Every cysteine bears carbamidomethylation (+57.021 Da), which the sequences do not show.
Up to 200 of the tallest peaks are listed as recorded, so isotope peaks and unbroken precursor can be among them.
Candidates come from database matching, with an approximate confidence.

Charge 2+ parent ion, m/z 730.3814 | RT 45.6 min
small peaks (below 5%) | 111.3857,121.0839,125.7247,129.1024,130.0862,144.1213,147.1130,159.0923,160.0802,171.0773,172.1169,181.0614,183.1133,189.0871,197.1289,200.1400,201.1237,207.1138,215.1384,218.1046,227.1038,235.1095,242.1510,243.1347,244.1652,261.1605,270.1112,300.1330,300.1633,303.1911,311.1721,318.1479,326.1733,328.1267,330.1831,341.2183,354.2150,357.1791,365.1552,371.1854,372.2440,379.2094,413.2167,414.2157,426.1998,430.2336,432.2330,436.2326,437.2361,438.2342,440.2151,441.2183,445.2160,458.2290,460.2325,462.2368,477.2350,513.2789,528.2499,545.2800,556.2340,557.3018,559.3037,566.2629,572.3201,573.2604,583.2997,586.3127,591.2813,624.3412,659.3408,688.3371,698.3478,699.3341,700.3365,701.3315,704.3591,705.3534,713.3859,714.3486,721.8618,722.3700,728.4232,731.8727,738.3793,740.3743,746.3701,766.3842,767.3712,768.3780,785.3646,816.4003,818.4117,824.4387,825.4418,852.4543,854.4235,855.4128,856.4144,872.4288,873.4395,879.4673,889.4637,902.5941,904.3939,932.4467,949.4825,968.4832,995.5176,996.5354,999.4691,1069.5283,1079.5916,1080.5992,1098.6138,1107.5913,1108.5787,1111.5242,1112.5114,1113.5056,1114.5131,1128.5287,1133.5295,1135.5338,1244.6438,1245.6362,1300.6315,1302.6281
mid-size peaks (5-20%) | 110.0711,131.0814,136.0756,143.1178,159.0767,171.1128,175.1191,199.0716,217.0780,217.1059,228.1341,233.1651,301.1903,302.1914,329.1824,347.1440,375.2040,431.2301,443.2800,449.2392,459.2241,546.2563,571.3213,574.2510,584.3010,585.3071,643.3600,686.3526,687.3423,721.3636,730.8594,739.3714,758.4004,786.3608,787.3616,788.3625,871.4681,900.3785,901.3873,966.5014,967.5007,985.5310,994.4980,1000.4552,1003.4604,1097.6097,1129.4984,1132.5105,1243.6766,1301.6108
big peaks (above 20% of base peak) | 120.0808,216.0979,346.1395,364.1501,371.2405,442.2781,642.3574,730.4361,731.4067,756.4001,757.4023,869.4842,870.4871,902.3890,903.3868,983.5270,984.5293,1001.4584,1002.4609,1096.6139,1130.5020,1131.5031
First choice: ESFINLNAEAPVR (very strong)
PTMs: none
Order taken from the database: E1-S2, P11-V12
What each peak is: y1 (175.1191), y3 (371.2405), y4 (442.2781), y5 (571.3213), y6 (642.3574), y7 (756.4001), y8 (869.4842), y9 (983.5270), y10 (1096.6139), y11 (1243.6766), b3 (364.1501), b4 (477.2350), b5 (591.2813), b6 (704.3591), b7 (818.4117), y3-NH3 (354.2150), y6-H2O (624.3412), y7-NH3 (739.3714), y8-NH3 (852.4543), y9-NH3 (966.5014), y10-NH3 (1079.5916), b2-H2O (199.0716), b3-H2O (346.1395), b4-H2O (459.2241), b5-NH3 (574.2510), b6-H2O (686.3526), b9-NH3 (1001.4584), a2 (189.0871), a4 (449.2392), PV internal (197.1289), IN-CO internal (200.1400), SF-CO internal (207.1138), IN internal (228.1341), FI-CO internal (233.1651), SF internal (235.1095), FI internal (261.1605), INL internal (341.2183), FIN internal (375.2040), NLNA internal (413.2167), SFIN internal (462.2368), imm(F) (120.0808), imm(F) isotope (121.0839), b3-H2O isotope (347.1440), b3 isotope (365.1552), y3 isotope (372.2440), y4 isotope (443.2800), y5 isotope (572.3201), y6 isotope (643.3600), y7-NH3 isotope (740.3743), y7 isotope (757.4023), y7 2nd isotope (758.4004), y8 isotope (870.4871), y9-NH3 isotope (967.5007), y9 isotope (984.5293), y9 2nd isotope (985.5310), b9-NH3 isotope (1002.4609), b9-NH3 2nd isotope (1003.4604), y10-NH3 isotope (1080.5992), y10 isotope (1097.6097), y10 2nd isotope (1098.6138)
Probable second peptide in the scan: SAGLEVDSDFGGFR (2+, m/z 728.84): b2 (159.0767), b3 (216.0979), b4 (329.1824), y3 (379.2094), y4 (436.2326), y5 (583.2997)

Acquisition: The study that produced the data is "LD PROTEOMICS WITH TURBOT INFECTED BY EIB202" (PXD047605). The sample was obtained from Scophthalmus maximus. Experimental condition: material: liver lipid droplets; time: 48 hours post-injection; treatment: PBS injection (control). Protease for the digest: trypsin. The spectra come from Q Exactive HF, and fragmentation was by HCD.